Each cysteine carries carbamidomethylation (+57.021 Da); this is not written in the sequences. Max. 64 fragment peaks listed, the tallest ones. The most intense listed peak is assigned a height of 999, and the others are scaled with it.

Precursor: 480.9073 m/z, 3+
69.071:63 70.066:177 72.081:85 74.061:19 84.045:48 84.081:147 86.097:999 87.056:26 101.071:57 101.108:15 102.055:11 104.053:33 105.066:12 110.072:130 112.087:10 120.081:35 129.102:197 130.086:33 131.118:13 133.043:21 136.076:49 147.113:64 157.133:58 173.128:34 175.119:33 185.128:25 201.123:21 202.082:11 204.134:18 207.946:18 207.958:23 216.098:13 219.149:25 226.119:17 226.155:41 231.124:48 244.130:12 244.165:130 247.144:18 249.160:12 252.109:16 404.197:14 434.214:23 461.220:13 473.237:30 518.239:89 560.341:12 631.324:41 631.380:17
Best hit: IADKHNMLGGCPK, 99%
Elemental formula: C60H101N19O18S2
Matched intensity: 75%
Cleavages seen: 7 of 12
Protein match: Glutathione S-transferase class-mu 26 kDa isozyme (P08515)
Location: 75-87
Neutral mass: 1439.700 Da
Cleavage: one end was not made by the enzyme
Order not shown by the fragments: I1-A2, D3-M7
Peak assignments:
69.071 63 ?
70.066 177 P immonium
72.081 85 ?
74.061 19 y1²⁺
84.045 48 ?
84.081 147 K-NH3 immonium
86.097 999 L/I immonium
87.056 26 N immonium
101.071 57 ?
101.108 15 K immonium
102.055 11 ?
104.053 33 M immonium
105.066 12 ?
110.072 130 H immonium
112.087 10 ?
120.081 35 ?
129.102 197 y1-H2O
130.086 33 y1-NH3
131.118 13 ?
133.043 21 C(cam) immonium
136.076 49 ?
147.113 64 y1
157.133 58 a2
173.128 34 ?
175.119 33 ?
185.128 25 b2
201.123 21 ?
202.082 11 ?
204.134 18 ?
207.946 18 ?
207.958 23 ?
216.098 13 ?
219.149 25 ?
226.119 17 ?
226.155 41 y2-H2O
231.124 48 ?
244.130 12 DK internal
244.165 130 y2
247.144 18 ?
249.160 12 ?
252.109 16 HN internal
404.197 14 y3
434.214 23 ?
461.220 13 y4
473.237 30 ?
518.239 89 y5
560.341 12 ?
631.324 41 y6
631.380 17 ?

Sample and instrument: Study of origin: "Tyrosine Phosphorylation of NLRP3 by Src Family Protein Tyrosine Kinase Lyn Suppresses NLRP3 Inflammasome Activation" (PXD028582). Biological source: Mus musculus. Digestion enzyme: trypsin. Mass spectrometer used: Q Exactive HF.